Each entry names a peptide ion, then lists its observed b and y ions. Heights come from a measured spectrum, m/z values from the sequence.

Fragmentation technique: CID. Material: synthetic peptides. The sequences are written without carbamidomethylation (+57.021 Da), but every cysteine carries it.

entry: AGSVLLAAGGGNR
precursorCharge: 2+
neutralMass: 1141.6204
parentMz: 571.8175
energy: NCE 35
mz: [175.1190,216.0979,289.1619,315.1663,346.1833,358.1959,403.2048,414.7379,428.2504,460.2263,464.2722,507.7882,531.2634,536.2989,541.3344,602.3005,612.3715,683.4086,715.3846,740.4301,797.4516,828.4686,854.4730,927.5370,968.5160,1014.5691]
y: [1.6,0.6,6.2,3.6,12.3,0.1,39.1,1.0,17.6,100.0,1.3,2.8,60.2,0.4,35.4,61.5,32.3,51.8,33.2,21.0,10.2,20.1,6.1,0.9,4.2,0.3]
ann: ["y1","b3","y2","b4","y3","y8^2+","y4","y9^2+","b5","y5","y10^2+","y11^2+","y6","y12^2+","b6","y7","b7","b8","y8","b9","b10","y9","b11","y10","b12","y11"]

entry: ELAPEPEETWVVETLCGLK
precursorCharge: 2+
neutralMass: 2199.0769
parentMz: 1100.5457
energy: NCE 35
mz: [314.1711,317.2183,411.2238,477.2490,540.2664,590.3331,637.3192,653.3472,691.3807,766.3618,782.3898,820.4233,830.9162,895.4044,895.4375,919.4918,943.9639,979.4824,996.4520,1018.5601,1036.0244,1182.5314,1204.6394,1281.5997,1305.6871,1380.6682,1434.7297,1509.7108,1563.7723,1610.7584,1660.8251,1723.8425,1789.8677,1883.8732,1886.9204,1940.8947,1957.9575]
y: [0.1,0.4,0.2,1.9,1.7,1.6,1.1,0.2,4.8,0.6,0.1,10.2,19.8,2.0,2.0,10.1,100.0,34.2,1.6,7.2,0.5,1.5,6.3,2.7,5.6,3.1,3.5,2.0,1.4,0.6,19.7,0.5,0.7,0.4,3.0,0.1,0.4]
ann: ["b3","y3","b4","y4","b5","y5","b6","y11^2+","y6","b7","y13^2+","y7","y14^2+","b8","y15^2+","y8","y16^2+","y17^2+","b9","y9","y18^2+","b10","y10","b11","y11","b12","y12","b13","y13","b14","y14","b15","y15","b16","y16","b17","y17"]

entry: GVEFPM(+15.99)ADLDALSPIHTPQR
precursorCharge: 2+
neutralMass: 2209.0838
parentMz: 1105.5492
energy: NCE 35
mz: [400.2303,433.2082,501.2780,530.2609,560.3171,617.8306,638.3369,674.3726,677.2963,748.3334,751.4210,767.4046,848.4737,855.4138,863.3604,889.4487,935.5057,954.4641,962.9829,976.4445,1027.5043,1048.5898,1077.0385,1091.4714,1119.6270,1162.5085,1234.6538,1275.5925,1347.7379,1362.6246,1459.6774,1462.7649,1533.8020,1572.7615,1680.8374,1709.8203,1777.8901,1810.8680,1924.9586]
y: [22.7,1.5,25.1,2.7,1.4,0.3,26.4,2.5,4.0,5.7,4.0,1.9,100.0,1.9,15.3,69.3,86.4,14.5,44.6,8.5,27.5,24.8,4.2,21.7,77.6,4.9,21.6,15.5,46.9,16.0,1.5,15.1,6.8,4.5,1.6,14.1,11.8,15.0,1.4]
ann: ["y3","b4","y4","b5","y10^2+","y11^2+","y5","y12^2+","b6","b7","y6","y14^2+","y7","b16^2+","b8","y16^2+","y8","b18^2+","y17^2+","b9","y18^2+","y9","y19^2+","b10","y10","b11","y11","b12","y12","b13","b14","y13","y14","b15","y15","b16","y16","b17","y17"]

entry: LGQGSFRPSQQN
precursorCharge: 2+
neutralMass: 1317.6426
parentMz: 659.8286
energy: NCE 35
mz: [261.1194,299.1714,356.1928,365.1855,389.1779,422.2272,443.2249,465.7432,476.2100,510.7465,529.7725,573.2627,574.7758,590.2933,593.8018,603.2865,729.3638,746.3944,843.4471,876.4323,930.4792,963.4643,1020.4857,1058.5377,1148.5443,1186.5963,1205.5658]
y: [6.0,6.0,2.6,0.1,1.9,0.1,2.6,0.3,1.1,0.8,7.8,75.2,22.7,4.2,100.0,13.6,28.9,99.5,2.0,18.0,7.3,10.3,24.4,24.6,0.5,2.0,0.7]
ann: ["y2","b3","b4","y6^2+","y3","b8^2+","b5","b9^2+","y4","y9^2+","b10^2+","y5","y10^2+","b6","b11^2+","y11^2+","y6","b7","b8","y7","b9","y8","y9","b10","y10","b11","y11"]